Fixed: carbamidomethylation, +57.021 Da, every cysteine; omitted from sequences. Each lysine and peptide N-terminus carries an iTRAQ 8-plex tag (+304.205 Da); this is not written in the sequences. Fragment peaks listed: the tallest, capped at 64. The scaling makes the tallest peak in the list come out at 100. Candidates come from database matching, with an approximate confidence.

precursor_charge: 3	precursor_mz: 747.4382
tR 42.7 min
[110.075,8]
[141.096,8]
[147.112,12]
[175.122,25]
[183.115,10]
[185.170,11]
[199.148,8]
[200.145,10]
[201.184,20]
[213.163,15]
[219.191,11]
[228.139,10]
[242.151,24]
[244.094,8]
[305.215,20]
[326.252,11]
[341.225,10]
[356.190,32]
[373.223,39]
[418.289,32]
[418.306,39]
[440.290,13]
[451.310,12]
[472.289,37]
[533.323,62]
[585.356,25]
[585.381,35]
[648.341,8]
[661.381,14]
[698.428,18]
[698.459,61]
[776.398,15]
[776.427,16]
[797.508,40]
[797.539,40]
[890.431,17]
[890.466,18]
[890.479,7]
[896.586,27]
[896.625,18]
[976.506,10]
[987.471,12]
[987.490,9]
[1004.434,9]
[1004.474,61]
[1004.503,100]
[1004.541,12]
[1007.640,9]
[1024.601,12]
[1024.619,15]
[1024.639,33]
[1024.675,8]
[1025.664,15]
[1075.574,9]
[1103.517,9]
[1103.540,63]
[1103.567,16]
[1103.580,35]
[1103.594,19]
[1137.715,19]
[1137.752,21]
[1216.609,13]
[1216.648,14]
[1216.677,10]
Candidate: IDQDNNVIQVVILVPTR (0.99)
Formula: C92[13C]7H170N27[15N]O30
Precursor mass error: +3.8 ppm
Intensity explained: 54%
Measured neutral mass: 2239.293 Da
Order not shown by the fragments: P15-T16
What each peak is: y1 at 175.122, y4-17^2 at 228.139, internal-IQ at 242.151, internal-DQ at 244.094, tag ion at 305.215, y6-17^2 at 341.225, y3-17 at 356.190, y3 at 373.223, b1 at 418.289, y8-17^2 at 440.290, y4 at 472.289, b2 at 533.323, y5 at 585.381, b3 at 661.381, y6 at 698.459, b4 at 776.398, y7 at 797.539, b5 at 890.466, y8 at 896.586, a6 at 976.506, b6-17 at 987.471, b6 at 1004.503, y9-17 at 1007.640, y9 at 1024.639, a7 at 1075.574, b7 at 1103.567, y10 at 1137.752, b8 at 1216.648

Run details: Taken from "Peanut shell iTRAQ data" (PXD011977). The sample was obtained from Arachis hypogaea. Digest: trypsin. Measured on TripleTOF 5600.